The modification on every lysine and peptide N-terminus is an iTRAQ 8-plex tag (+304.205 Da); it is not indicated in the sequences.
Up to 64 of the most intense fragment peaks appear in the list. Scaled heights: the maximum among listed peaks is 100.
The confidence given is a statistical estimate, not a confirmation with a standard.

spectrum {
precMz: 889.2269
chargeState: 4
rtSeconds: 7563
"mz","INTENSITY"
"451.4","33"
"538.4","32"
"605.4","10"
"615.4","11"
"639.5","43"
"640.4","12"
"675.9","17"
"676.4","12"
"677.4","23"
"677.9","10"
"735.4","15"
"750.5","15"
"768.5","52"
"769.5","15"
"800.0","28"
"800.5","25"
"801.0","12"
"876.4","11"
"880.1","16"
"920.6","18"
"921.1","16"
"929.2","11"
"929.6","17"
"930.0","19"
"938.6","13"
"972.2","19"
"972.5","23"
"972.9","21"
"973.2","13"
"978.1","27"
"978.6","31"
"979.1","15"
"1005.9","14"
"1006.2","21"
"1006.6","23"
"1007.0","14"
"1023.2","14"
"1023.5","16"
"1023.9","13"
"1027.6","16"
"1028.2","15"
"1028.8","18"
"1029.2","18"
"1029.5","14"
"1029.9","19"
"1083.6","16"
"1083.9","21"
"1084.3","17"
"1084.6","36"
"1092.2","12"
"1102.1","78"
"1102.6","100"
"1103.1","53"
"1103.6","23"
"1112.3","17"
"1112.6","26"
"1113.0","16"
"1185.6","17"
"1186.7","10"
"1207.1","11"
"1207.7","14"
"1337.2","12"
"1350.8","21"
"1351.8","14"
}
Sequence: YFPDGTVTWEVDGKPLTTGIETSK
Confidence: firm, 99%
Close rivals: none found
Modified residues: only the fixed ones
Monoisotopic mass: 3552.9120 Da
Precursor mass error: -9.4 ppm
Intensity explained: 40%
Cleavages seen: 14 of 23
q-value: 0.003
Residues whose order the peaks leave open: Y1-F2, P3-V7, D12-K14, P15-L16
Ions assigned:
451.4	y1
538.4	y2
615.4	b2
639.5	y3
640.4	y3 isotope
675.9	y10²⁺
750.5	y4-H2O
768.5	y4
769.5	y4 isotope
920.6	y12²⁺ or y6-H2O
938.6	y6
978.1	y13²⁺
1027.6	y14²⁺
1084.6	b7
1092.2	y15²⁺
1102.6	b14²⁺
1185.6	b8
1186.7	b8 isotope
1207.7	b16²⁺
1337.2	b19²⁺
1350.8	y10
1351.8	y10 isotope

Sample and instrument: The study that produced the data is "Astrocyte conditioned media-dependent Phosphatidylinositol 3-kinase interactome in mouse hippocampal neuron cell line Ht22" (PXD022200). The specimen is from Mus musculus. Experimental condition: strain: Ht22; material: cells; extract: PI3K p85 immunoprecipitate; mixed channels: astrocyte conditioned media x3, cell-free media x3, blocking-peptide negative control. Proteins were digested with trypsin. The measurements used Orbitrap Fusion as the mass spectrometer and CID for fragmentation. Expect fragment mass errors of up to 0.5 m/z.